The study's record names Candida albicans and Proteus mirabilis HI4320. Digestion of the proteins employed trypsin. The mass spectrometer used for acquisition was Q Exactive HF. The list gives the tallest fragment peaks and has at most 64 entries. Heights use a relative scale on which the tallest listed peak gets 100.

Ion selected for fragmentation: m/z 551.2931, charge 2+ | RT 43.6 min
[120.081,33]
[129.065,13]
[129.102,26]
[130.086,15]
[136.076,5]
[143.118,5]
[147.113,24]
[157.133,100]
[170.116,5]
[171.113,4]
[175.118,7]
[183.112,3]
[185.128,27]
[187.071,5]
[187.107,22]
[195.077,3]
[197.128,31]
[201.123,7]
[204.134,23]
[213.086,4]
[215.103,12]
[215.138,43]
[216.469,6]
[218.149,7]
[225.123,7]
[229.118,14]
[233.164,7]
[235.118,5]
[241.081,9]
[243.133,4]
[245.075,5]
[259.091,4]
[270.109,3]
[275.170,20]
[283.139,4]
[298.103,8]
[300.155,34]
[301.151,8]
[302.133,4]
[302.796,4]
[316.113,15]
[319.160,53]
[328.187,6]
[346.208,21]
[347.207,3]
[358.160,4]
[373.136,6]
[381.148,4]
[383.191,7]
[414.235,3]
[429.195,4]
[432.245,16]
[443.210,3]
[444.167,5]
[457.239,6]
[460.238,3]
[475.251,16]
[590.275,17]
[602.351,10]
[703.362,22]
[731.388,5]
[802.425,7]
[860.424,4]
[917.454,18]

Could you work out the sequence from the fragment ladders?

From precursor m/z 551.2931 and charge 2+, the neutral mass comes to 1100.572 Da.

y series read C-terminus first; origin at water plus a proton (19.018):
y1 147.113: +128.095 = K
y2 218.149: +71.036 = A
y3 275.170: +57.021 = G
y4 346.208: +71.038 = A
y5 475.251: +129.043 = E
y6 590.275: +115.024 = D
y7 703.362: +113.087 = L/I
y8 802.425: +99.063 = V
y9 917.454: +115.029 = D
Subtract the last y ion from the whole peptide (MH+): 184.12 = tentatively A + L/I, order unknown

With a proton (1.007) as the starting point, the b ladder from the N-terminus reads:
b2 185.128: +184.121 = tentatively A + L/I, order unknown
b3 300.155: +115.027 = D

Combined: [184.121]DVLDEAGAK. These steps give only the mass of each gap. Each L may be isoleucine.

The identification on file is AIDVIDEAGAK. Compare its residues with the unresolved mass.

AI weighs 184.121, for the gap of 184.121.
Its calculated mass is 1100.571 Da, and the precursor gives 1100.572.

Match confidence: 99%
Annotation:
m/z 129.065: AG internal
m/z 129.102: y1-18
m/z 130.086: y1-17
m/z 147.113: y1
m/z 157.133: a2
m/z 185.128: b2
m/z 187.107: DV-28 internal
m/z 201.123: y2-17
m/z 215.103: DV internal
m/z 218.149: y2
m/z 229.118: ID internal
m/z 245.075: DE internal
m/z 275.170: y3
m/z 298.103: DEA-18 internal
m/z 300.155: b3
m/z 316.113: DEA internal
m/z 328.187: IDV internal
m/z 346.208: y4
m/z 358.160: IDE internal
m/z 373.136: DEAG internal
m/z 429.195: IDEA internal
m/z 443.210: DVID internal
m/z 457.239: y5-18
m/z 475.251: y5
m/z 590.275: y6
m/z 703.362: y7
m/z 802.425: y8
m/z 917.454: y9